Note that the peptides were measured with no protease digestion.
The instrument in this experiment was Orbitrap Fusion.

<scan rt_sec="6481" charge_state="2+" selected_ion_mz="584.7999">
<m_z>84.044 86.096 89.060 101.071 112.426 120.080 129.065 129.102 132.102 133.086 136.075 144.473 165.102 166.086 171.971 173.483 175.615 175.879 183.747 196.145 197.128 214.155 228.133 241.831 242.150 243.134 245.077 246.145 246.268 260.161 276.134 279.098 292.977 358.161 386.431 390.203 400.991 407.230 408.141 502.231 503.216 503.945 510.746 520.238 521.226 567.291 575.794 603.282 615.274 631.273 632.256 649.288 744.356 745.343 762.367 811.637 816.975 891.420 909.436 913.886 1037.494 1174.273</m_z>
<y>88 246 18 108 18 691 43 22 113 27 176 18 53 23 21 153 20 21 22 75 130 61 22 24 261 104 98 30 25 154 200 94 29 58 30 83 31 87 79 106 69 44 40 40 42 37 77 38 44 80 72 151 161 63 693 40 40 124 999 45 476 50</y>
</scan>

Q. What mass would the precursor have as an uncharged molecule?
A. Using (m/z − 1.00728) × 2, the mass is 1167.585 Da.

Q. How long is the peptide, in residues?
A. A total of 9 residues.

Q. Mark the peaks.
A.
84.044 → imm. E-H2O
86.096 → imm. L/I
101.071 → a1
120.080 → imm. F
132.102 → y1
136.075 → imm. Y
214.155 → a2
242.150 → b2
243.134 → y2-NH3
245.077 → int. DE
260.161 → y2
276.134 → int. FQ
279.098 → int. YD
358.161 → int. DEL
390.203 → y3-NH3
407.230 → y3
408.141 → int. YDE
502.231 → b4-H2O
503.216 → b4-NH3
520.238 → b4
521.226 → int. IYDE
575.794 → parent-H2O++
631.273 → b5-H2O
632.256 → b5-NH3
649.288 → b5
744.356 → b6-H2O
745.343 → b6-NH3
762.367 → b6
891.420 → b7-H2O
909.436 → b7
1037.494 → b8

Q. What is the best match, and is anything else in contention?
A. QIYDELFQI 99%

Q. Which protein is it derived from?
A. Coiled-coil domain-containing protein 138 (CCDC138, Q96M89), residues 179 to 187.